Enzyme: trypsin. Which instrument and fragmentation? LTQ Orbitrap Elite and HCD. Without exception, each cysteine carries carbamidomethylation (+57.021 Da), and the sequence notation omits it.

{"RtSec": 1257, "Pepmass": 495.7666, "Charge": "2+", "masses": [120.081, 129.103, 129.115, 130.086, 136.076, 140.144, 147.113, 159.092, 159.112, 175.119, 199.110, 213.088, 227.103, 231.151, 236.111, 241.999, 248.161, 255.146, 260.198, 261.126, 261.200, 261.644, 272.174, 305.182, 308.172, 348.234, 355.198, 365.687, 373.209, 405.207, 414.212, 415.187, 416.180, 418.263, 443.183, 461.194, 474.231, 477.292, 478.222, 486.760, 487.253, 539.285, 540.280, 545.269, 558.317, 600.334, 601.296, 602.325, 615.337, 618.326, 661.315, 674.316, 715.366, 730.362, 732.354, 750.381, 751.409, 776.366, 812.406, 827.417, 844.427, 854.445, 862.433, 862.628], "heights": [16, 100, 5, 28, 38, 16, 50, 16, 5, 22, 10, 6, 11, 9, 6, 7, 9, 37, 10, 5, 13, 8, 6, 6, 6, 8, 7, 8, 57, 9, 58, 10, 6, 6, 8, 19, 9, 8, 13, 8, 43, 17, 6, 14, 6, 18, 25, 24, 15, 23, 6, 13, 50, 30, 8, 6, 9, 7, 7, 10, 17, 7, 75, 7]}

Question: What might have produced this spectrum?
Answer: KFDINPEK
ID confidence: 99%
Other possibilities: none

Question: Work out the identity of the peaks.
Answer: 147.11 y1, 373.21 y3, 487.25 y4, 600.33 y5, 862.43 y7, 618.33 b5, 844.43 b7, 129.10 y1-H2O, 130.09 y1-NH3, 355.20 y3-H2O, 601.30 b5-NH3, 486.76 p-H2O++, 120.08 immonium F

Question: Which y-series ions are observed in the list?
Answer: y1, y3, y4, y5 and y7.

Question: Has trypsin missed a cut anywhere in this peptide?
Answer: 1 found, after K1.

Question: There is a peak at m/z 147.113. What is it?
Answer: m/z 147.113 corresponds to y1, i.e. the last residue (K), charge 1+.

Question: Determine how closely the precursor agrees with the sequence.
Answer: The theoretical value, m/z 495.7664, yields a relative error of +0.5 ppm.